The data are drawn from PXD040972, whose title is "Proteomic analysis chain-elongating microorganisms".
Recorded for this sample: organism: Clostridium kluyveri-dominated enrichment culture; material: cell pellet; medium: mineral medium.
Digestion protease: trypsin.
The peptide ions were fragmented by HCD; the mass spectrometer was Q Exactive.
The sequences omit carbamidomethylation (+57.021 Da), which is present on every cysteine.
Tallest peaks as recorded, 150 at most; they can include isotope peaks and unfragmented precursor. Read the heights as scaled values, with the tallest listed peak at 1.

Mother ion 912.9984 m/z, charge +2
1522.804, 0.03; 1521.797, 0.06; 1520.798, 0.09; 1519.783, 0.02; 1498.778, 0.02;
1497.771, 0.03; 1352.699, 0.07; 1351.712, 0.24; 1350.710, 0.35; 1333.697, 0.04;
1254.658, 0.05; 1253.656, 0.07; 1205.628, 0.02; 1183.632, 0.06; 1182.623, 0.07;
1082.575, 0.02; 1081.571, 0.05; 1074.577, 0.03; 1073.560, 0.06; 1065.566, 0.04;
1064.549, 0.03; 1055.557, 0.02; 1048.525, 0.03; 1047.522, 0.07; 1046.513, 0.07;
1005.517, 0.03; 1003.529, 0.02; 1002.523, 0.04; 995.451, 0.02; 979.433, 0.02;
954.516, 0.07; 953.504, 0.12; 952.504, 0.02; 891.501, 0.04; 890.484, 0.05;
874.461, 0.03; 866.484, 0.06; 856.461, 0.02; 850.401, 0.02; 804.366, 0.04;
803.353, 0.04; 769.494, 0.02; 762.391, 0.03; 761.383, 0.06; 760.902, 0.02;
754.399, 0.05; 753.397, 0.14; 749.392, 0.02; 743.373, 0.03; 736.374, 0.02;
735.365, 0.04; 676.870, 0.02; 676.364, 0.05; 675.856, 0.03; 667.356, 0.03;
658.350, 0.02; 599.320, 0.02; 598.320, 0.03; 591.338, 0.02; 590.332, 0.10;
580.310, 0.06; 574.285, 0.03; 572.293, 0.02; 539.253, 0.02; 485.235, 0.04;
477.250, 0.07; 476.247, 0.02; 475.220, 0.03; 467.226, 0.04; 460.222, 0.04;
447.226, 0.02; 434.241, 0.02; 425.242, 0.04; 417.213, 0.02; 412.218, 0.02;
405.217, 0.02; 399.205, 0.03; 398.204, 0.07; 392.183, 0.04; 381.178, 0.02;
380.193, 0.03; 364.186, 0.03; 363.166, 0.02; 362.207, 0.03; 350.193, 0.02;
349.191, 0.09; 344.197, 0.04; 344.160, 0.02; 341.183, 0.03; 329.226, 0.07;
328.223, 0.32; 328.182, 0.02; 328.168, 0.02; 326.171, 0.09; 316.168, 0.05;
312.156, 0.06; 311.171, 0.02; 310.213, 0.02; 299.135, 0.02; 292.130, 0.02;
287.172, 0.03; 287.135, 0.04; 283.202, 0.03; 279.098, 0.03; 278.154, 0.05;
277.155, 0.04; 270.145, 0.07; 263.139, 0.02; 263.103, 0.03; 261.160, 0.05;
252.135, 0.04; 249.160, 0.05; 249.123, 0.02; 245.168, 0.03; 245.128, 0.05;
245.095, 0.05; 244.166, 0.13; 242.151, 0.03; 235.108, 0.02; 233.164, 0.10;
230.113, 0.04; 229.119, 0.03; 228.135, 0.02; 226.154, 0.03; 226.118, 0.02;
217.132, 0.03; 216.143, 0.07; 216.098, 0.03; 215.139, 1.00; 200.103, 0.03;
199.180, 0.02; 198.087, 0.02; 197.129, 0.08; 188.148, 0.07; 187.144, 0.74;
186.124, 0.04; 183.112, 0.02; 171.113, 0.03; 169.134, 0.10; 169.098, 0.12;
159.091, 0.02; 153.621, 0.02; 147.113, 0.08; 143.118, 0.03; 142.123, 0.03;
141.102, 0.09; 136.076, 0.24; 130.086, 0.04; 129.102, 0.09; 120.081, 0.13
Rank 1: TIIFPATQSIYLQAMK
ID confidence: 0.99
Competing matches: -
Error: -1.8 ppm | Matched intensity: 66% | Bonds covered: 14 of 15 | Neutral mass: 1823.982 Da | Order taken from the database: T1-I2
Annotation: 120.08 is immonium F; 129.10 is y1-H2O+; 130.09 is y1-NH3+; 136.08 is immonium Y; 141.10 is int(PA-CO); 147.11 is y1+; 169.10 is int(PA); 187.14 is a2+; 188.15 is a2+ isotope; 197.13 is b2-H2O+; 198.09 is int(QS-H2O); 200.10 is int(QA); 215.14 is b2+; 216.10 is int(QS); 216.14 is b2+ isotope; 217.13 is int(FP-CO); 230.11 is int(TQ); 233.16 is int(IF-CO); 242.15 is int(LQ); 245.13 is int(FP); 249.16 is int(IY-CO); 252.14 is int(PAT-H2O); 261.16 is int(IF); 270.15 is int(PAT); 277.16 is int(IY); 278.15 is y2+; 310.21 is b3-H2O+; 316.17 is int(FPA); 328.22 is b3+; 329.23 is b3+ isotope; 349.19 is y3+; 350.19 is y3+ isotope; 364.19 is int(SIY); 398.20 is int(PATQ); 399.21 is int(PATQ) isotope; 417.21 is int(FPAT); 460.22 is y4-NH3+; 476.25 is int(YLQA); 477.25 is y4+; 485.24 is int(PATQS); 590.33 is y5+; 591.34 is y5+ isotope; 598.32 is int(PATQSI); 599.32 is int(PATQSI) isotope; 675.86 is y12++; 749.39 is y13++; 753.40 is y6+; 754.40 is y6+ isotope; 866.48 is y7+; 953.50 is y8+; 954.52 is y8+ isotope; 1064.55 is y9-NH3+; 1081.57 is y9+; 1082.58 is y9+ isotope; 1182.62 is y10+; 1183.63 is y10+ isotope; 1253.66 is y11+; 1254.66 is y11+ isotope; 1350.71 is y12+; 1351.71 is y12+ isotope; 1497.77 is y13+; 1498.78 is y13+ isotope